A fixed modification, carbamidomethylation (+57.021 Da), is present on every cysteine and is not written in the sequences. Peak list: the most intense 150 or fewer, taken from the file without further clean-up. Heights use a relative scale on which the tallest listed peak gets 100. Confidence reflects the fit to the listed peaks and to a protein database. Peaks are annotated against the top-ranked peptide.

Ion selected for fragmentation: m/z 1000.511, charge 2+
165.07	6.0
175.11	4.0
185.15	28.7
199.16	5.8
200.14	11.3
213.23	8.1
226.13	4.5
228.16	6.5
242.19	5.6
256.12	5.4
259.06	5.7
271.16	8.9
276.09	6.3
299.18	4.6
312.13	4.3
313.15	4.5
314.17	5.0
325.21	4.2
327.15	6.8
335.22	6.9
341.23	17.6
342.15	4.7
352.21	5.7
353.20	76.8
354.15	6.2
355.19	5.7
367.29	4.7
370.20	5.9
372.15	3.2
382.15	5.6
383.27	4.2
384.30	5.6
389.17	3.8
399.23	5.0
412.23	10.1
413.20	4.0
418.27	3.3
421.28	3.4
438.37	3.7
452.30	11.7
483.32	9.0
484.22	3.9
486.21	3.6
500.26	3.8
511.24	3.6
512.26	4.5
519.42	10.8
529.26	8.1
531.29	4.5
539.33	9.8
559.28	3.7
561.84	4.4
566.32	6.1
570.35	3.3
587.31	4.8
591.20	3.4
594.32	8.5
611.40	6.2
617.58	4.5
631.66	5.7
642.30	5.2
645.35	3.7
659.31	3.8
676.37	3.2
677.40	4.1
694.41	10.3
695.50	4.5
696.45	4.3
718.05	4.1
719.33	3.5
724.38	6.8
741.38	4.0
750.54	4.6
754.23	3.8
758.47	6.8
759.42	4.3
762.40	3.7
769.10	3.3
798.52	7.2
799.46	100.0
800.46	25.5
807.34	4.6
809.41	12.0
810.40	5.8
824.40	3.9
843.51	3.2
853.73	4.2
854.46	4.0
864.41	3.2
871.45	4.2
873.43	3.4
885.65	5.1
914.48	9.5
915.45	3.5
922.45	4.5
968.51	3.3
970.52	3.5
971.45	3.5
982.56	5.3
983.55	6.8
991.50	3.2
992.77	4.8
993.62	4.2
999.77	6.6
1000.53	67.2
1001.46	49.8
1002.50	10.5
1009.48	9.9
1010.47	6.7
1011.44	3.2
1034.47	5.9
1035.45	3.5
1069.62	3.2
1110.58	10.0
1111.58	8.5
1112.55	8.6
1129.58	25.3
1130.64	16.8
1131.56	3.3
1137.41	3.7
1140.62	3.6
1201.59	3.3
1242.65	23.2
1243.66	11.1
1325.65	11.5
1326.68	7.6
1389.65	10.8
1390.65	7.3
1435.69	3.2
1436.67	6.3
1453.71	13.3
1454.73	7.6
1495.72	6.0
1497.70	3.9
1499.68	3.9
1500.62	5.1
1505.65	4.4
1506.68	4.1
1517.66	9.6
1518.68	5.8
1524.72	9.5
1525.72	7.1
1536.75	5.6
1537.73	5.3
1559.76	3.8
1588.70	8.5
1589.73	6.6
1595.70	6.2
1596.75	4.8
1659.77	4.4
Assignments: 185.15 = y(1) or a(2), 213.23 = b(2), 256.12 = y(2), 313.15 = a(3), 335.22 = y(3)-H2O, 341.23 = b(3), 353.20 = y(3), 354.15 = y(3) iso1, 384.30 = a(4), 412.23 = b(4), 413.20 = b(4) iso1, 452.30 = y(4), 483.32 = b(5), 484.22 = b(5) iso1, 539.33 = y(5), 594.32 = b(6)-NH3, 611.40 = b(6), 741.38 = b(7)-NH3, 758.47 = b(7), 799.46 = y(7), 800.46 = y(7) iso1, 843.51 = a(8), 854.46 = b(8)-NH3, 871.45 = b(8), 914.48 = y(8), 915.45 = y(8) iso1, 982.56 = b(9)-NH3, 983.55 = y(9)-H2O, 1069.62 = b(10)-NH3, 1112.55 = y(10)-NH3, 1129.58 = y(10), 1130.64 = y(10) iso1, 1201.59 = b(11), 1242.65 = y(11), 1243.66 = y(11) iso1, 1389.65 = y(12), 1390.65 = y(12) iso1, 1499.68 = y(13)-H2O, 1517.66 = y(13), 1518.68 = y(13) iso1, 1588.70 = y(14), 1589.73 = y(14) iso1, 1659.77 = y(15)
Proposed peptides:
1. LVQAAQM[+15.9949]LQSDPYSVPAR[+10.0083] (prob. 99%)
Formula: C80[13C]6H140N20[15N]4O28S
Explained intensity: 44%

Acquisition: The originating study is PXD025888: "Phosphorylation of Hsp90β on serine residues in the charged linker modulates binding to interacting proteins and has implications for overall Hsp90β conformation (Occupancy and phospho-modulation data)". The sample comes from Homo sapiens. Measured on Orbitrap Fusion. Expect fragment mass errors of up to 0.5 m/z.